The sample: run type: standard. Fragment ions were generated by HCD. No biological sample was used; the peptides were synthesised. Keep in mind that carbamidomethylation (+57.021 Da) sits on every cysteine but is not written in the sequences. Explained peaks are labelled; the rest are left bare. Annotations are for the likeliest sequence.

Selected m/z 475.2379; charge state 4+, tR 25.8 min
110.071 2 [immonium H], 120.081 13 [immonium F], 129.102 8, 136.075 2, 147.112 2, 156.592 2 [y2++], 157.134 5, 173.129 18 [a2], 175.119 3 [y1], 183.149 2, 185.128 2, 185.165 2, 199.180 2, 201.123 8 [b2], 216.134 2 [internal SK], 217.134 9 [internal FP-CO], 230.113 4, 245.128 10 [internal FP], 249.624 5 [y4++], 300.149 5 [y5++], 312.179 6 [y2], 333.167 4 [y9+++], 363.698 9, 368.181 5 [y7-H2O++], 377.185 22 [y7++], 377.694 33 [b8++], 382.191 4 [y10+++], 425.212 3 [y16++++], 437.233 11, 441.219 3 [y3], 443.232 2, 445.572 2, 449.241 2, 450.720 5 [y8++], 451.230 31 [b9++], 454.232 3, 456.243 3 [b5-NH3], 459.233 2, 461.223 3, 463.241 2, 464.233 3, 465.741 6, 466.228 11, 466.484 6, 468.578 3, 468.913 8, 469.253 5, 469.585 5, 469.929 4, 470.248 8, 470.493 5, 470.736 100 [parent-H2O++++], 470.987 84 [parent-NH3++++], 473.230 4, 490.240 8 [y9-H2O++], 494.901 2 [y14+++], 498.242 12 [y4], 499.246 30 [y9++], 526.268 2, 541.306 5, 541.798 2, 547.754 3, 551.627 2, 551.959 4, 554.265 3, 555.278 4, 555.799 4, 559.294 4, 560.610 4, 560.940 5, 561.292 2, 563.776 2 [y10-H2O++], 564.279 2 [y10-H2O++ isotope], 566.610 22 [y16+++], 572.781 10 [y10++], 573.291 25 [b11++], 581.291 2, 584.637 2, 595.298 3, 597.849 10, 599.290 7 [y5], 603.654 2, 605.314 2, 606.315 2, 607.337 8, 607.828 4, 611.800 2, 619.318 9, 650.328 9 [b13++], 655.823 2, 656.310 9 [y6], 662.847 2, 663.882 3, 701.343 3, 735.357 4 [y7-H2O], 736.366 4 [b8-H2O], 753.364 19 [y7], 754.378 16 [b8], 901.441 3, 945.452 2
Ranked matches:
1) SLSKGSGHFPFPGTGEHR (confidence 99%)
Modifications: none
Molecular formula: C84H124N26O25
Theoretical neutral mass: 1896.9231 Da
Matched intensity: 70%
Bonds covered: 12 of 17
Observed mass: 1896.922 Da